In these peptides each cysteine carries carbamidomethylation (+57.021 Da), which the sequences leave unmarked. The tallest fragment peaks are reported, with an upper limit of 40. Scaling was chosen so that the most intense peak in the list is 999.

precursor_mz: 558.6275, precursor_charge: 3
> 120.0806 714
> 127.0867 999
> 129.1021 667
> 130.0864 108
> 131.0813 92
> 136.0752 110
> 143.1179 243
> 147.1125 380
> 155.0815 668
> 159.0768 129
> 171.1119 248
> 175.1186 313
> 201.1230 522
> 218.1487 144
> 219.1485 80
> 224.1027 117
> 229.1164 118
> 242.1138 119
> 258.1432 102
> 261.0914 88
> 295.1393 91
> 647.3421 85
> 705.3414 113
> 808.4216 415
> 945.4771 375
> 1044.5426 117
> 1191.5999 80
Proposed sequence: GPSAVAFVHGDFVATAK (99%)
Mods: none
Theoretical neutral mass: 1672.8573 Da
Intensity explained: 87%
Bond coverage: 8 of 16
Protein match: 50S ribosomal protein L10 (rplJ, A0ACD4B453)
Location: 73-89
Observed mass: 1672.861 Da
Peak identities: y1+ +K = 147.1125, y2+ +A = 218.1487, y8+ = 808.4216, y9+ +H = 945.4771, y10+ +V = 1044.5426, y11+ +F = 1191.5999, b2+ +GP = 155.0815, b3+ +S = 242.1138, y1-H2O+ = 129.1021, y1-NH3+ = 130.0864, y2-NH3+ = 201.1230, b3-H2O+ = 224.1027, b4-H2O+ = 295.1393, a2+ = 127.0867, internal SA-CO = 131.0813, internal AV-CO = 143.1179, internal SA = 159.0768, internal AV = 171.1119, internal SAV = 258.1432, Imm-F = 120.0806

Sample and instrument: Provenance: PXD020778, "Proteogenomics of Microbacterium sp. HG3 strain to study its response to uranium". The analysed material came from Microbacterium sp. Sample details: strain: HG3. Digested with trypsin. Recorded on Q Exactive HF.